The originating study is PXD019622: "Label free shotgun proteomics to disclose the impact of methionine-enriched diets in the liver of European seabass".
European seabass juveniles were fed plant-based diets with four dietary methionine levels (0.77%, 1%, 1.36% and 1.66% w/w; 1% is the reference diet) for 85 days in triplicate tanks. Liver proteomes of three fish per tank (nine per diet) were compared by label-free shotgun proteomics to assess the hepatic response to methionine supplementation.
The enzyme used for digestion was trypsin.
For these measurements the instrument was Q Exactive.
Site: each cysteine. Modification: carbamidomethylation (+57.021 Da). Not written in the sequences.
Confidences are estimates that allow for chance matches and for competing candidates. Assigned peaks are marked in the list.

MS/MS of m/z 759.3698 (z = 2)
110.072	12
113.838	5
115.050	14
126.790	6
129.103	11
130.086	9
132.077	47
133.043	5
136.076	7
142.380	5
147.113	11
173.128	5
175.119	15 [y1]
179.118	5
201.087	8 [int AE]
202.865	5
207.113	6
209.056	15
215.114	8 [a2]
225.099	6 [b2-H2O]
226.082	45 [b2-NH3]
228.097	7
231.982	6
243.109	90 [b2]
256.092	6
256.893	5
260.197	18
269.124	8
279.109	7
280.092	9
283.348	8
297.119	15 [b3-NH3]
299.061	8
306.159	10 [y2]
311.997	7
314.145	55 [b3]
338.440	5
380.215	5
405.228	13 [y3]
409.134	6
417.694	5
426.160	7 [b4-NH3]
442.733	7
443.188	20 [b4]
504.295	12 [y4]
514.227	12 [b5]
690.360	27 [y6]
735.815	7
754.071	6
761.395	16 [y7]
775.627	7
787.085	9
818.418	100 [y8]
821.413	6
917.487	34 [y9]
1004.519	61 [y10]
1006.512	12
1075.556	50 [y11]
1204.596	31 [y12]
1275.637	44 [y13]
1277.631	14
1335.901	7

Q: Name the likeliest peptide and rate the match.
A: NQAEASVGAGEVVMR [confident]

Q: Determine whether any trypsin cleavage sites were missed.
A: No missed sites.

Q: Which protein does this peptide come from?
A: Vitellogenin domain-containing protein (apobb.1, A0A8C4GX89), residues 1536 to 1550; it is shared, with other genes numbering 1.

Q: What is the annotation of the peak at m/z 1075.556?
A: The peak at m/z 1075.556 is y11: the last 11 residues (ASVGAGEVVMR), charge 1+.